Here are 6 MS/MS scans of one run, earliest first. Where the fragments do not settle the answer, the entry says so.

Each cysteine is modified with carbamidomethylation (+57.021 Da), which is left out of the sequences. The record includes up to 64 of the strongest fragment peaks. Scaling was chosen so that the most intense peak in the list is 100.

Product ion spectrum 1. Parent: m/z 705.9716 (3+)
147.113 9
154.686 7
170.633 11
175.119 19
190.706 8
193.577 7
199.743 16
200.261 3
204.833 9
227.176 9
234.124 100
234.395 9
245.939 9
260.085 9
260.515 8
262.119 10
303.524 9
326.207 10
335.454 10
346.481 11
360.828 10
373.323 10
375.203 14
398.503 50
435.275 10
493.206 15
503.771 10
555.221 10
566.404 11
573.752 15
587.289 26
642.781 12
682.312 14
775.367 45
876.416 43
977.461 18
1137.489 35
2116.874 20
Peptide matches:
  NFLNSDSNSCTTSTSTSHR (0.90)
Monoisotopic mass: 2114.8923 Da; Matched intensity: 47%; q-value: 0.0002; From protein: Xaa-Pro aminopeptidase (A0A5K4FE76)
Labelled peaks: 175.119 [y1 +R]; 587.289 [y5]; 775.367 [y7 +ST]; 876.416 [y8 +T]; 977.461 [y9 +T]; 1137.489 [y10 +C]; 262.119 [b2 +NF]; 375.203 [b3 +L]; 234.124 [a2]

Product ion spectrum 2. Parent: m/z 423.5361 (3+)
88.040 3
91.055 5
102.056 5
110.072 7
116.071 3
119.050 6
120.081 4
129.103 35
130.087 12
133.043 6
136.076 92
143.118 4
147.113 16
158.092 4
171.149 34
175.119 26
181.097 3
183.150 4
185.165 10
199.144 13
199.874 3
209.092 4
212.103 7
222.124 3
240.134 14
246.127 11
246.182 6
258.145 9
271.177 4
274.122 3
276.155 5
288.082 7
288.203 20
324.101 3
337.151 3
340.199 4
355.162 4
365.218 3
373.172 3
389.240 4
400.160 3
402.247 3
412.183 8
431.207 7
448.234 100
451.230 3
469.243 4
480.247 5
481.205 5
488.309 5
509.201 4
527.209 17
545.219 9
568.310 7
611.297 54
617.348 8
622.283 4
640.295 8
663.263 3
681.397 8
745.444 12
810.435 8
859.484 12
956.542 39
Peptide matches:
  EKDGDLYCLR (0.99)
Monoisotopic mass: 1267.5867 Da; Matched intensity: 56%; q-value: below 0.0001; From protein: LIM domain-containing protein (A0A3Q0KRT5)
Labelled peaks: 175.119 [y1 +R]; 288.203 [y2 +L]; 448.234 [y3 +C]; 611.297 [y4 +Y]; 258.145 [b2 +EK]; 373.172 [b3 +D]; 545.219 [b5 +GD]; 158.092 [y1-NH3]; 271.177 [y2-NH3]; 431.207 [y3-NH3]; 240.134 [b2-H2O]; 355.162 [b3-H2O]; 412.183 [b4-H2O]; 527.209 [b5-H2O]; 640.295 [b6-H2O]; 102.056 [a1]; 246.127 [CL-CO internal]; 274.122 [CL internal]; 288.082 [DGD internal]; 324.101 [YC internal]; 88.040 [D immonium]; 133.043 [C(cam) immonium]; 136.076 [Y immonium]
Likely co-fragmented peptide: VVLPNKEVIEK [z=3] - 147.113 [y1]; 199.144 [b2]; 276.155 [y2]; 389.240 [y3]; 488.309 [y4]; 617.348 [y5]; 745.444 [y6]; 859.484 [y7]; 956.542 [y8]

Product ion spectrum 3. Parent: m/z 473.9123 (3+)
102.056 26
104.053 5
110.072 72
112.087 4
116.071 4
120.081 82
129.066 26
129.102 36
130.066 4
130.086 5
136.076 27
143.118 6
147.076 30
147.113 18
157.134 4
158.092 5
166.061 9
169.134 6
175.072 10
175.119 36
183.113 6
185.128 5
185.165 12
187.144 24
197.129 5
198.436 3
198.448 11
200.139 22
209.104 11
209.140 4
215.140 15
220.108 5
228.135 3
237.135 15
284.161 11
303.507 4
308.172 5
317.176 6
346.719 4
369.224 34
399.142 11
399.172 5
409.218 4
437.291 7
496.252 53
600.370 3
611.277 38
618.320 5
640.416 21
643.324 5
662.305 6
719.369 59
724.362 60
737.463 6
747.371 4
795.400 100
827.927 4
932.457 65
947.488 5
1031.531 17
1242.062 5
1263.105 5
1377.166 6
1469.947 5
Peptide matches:
  SSTIVHALDSFSR (0.99)
Monoisotopic mass: 1418.7154 Da; Matched intensity: 59%; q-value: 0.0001; From protein: Putative transportin (A0A3Q0KS59)
Labelled peaks: 175.119 [y1 +R]; 409.218 [y3 +FS]; 496.252 [y4 +S]; 611.277 [y5 +D]; 724.362 [y6 +L]; 795.400 [y7 +A]; 932.457 [y8 +H]; 1031.531 [y9 +V]; 175.072 [b2 +SS]; 158.092 [y1-NH3]; 147.076 [a2]; 157.134 [AL-CO internal]; 185.128 [AL internal]; 187.144 [TI-CO internal]; 197.129 [TI-H2O internal]; 209.104 [HA internal]; 209.140 [VH-CO internal]; 215.140 [TI internal]; 237.135 [VH internal]; 308.172 [VHA internal]; 110.072 [H immonium]; 112.087 [R-NH3 immonium]; 120.081 [F immonium]

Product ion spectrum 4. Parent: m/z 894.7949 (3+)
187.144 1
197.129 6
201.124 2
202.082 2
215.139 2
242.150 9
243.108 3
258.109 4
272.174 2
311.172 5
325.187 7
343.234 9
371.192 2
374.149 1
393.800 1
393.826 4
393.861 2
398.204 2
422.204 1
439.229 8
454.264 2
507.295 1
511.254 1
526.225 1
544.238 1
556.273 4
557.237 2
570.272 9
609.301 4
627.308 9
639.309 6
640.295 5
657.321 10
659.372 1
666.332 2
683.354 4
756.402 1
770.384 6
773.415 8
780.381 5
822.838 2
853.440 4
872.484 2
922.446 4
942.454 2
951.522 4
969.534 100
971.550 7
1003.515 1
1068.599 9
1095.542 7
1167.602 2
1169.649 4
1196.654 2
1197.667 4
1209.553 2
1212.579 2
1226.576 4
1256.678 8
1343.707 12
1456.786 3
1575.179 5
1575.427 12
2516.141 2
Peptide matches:
  IQENATPVQNMLSSTVPVNSTQPVK (0.99)
Monoisotopic mass: 2681.3694 Da; Matched intensity: 77%; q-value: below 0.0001; From protein: Putative rab15, 13, 10, 1, 35, 5, and (A0A3Q0KV72)
Labelled peaks: 343.234 [y3 +PVK]; 659.372 [y6 +STQ]; 773.415 [y7 +N]; 872.484 [y8 +V]; 969.534 [y9 +P]; 1068.599 [y10 +V]; 1169.649 [y11 +T]; 1256.678 [y12 +S]; 1343.707 [y13 +S]; 1456.786 [y14 +L]; 242.150 [b2 +IQ]; 371.192 [b3 +E]; 556.273 [b5 +NA]; 657.321 [b6 +T]; 853.440 [b8 +PV]; 1095.542 [b10 +QN]; 1226.576 [b11 +M]; 454.264 [y4-NH3]; 951.522 [y9-H2O]; 639.309 [b6-H2O]; 640.295 [b6-NH3]; 1209.553 [b11-NH3]; 197.129 [PV internal]; 201.124 [LS internal]; 202.082 [NS internal]; 243.108 [QN internal]; 258.109 [QE internal]; 311.172 [PVN internal]; 325.187 [PVQ internal]; 374.149 [QNM internal]; 398.204 [PVNS internal]; 439.229 [PVQN internal]; 570.272 [PVQNM internal]; 627.308 [PVNSTQ internal]; 683.354 [PVQNML internal]

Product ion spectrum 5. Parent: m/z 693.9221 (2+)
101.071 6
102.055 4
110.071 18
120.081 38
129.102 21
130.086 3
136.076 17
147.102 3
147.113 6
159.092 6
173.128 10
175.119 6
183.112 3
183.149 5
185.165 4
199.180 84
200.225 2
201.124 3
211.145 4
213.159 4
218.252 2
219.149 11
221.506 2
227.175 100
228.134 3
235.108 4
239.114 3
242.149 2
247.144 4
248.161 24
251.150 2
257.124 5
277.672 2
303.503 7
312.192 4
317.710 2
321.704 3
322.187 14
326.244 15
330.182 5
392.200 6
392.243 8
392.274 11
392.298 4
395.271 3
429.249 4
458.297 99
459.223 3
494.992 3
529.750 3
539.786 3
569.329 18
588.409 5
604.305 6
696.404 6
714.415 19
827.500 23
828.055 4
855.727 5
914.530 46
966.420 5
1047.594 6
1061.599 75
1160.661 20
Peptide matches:
  LLVFSIQQPITK (0.99)
Monoisotopic mass: 1385.8282 Da; Matched intensity: 78%; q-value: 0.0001
Labelled peaks: 147.113 [y1 +K]; 248.161 [y2 +T]; 458.297 [y4 +PI]; 714.415 [y6 +QQ]; 827.500 [y7 +I]; 914.530 [y8 +S]; 1061.599 [y9 +F]; 1160.661 [y10 +V]; 227.175 [b2 +LL]; 326.244 [b3 +V]; 129.102 [y1-H2O]; 130.086 [y1-NH3]; 569.329 [y5-NH3]; 696.404 [y6-H2O]; 199.180 [a2]; 173.128 [SI-CO internal]; 183.112 [SI-H2O internal]; 183.149 [PI-CO internal]; 185.165 [LV-CO internal]; 201.124 [SI internal]; 211.145 [PI internal]; 213.159 [LV internal]; 219.149 [VF-CO internal]; 235.108 [FS internal]; 242.149 [IQ internal]; 247.144 [VF internal]; 257.124 [QQ internal]; 312.192 [PIT internal]; 101.071 [Q immonium]; 120.081 [F immonium]

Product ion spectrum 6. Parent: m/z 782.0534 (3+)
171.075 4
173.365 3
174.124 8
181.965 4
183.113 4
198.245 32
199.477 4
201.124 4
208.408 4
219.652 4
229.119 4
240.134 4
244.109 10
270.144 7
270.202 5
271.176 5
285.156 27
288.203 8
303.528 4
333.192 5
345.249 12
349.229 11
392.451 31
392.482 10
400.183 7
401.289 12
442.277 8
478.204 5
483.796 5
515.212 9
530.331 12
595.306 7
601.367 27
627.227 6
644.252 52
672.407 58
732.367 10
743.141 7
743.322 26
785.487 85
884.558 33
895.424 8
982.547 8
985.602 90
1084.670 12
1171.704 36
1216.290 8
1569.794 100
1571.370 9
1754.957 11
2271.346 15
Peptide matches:
  WGVTPAFNQLSTFYGDNIWK (0.60)
  another sequence or form (0.40)
Labelled peaks: 333.192 [y2 +WK]; 732.367 [y6]; 895.424 [y7 +Y]; 244.109 [b2 +WG]

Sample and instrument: In terms of species, the sample is from Schistosoma mansoni. Sample conditions: material: esophageal fragment; time: adult, 45 days after mouse infection. The enzyme used for digestion was trypsin.